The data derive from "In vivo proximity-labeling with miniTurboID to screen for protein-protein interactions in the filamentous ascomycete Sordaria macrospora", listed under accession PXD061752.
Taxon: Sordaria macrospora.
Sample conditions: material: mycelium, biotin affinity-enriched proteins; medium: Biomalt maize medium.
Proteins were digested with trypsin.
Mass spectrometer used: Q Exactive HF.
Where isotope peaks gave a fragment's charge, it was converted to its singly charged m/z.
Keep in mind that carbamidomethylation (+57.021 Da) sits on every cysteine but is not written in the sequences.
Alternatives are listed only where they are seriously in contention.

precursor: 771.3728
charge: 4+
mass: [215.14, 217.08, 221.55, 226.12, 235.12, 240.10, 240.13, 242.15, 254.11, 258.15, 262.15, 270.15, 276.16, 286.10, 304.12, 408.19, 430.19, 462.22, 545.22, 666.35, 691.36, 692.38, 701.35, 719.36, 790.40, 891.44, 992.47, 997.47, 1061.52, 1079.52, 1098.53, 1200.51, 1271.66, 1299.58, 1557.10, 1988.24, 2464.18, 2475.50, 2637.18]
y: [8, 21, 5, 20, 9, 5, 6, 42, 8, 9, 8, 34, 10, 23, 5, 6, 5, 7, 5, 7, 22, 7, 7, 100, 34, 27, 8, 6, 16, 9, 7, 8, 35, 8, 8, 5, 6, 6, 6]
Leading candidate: KEGDDKPQVFENIVSESTSTTAPTSSAT[Formyl]K (25%); or KEGDDKPQVFENIVSESTSTTAPTS[Formyl]SATK (5%); or KEGDDKPQVFENIVSESTSTTAPTSS[Formyl]ATK (5%)
Positional isomers that this scan does not fully resolve.
Neutral mass: 3081.462 Da
Peak identities (top candidate): 217.08 internal SE | 226.12 internal PQ | 240.13 b2-18 | 258.15 b2 | 270.15 internal TAP | 276.16 y2 | 545.22 b5 | 701.35 y7-18 | 719.36 y7 | 790.40 y8 | 891.44 y9 | 1061.52 y11-18 | 1079.52 y11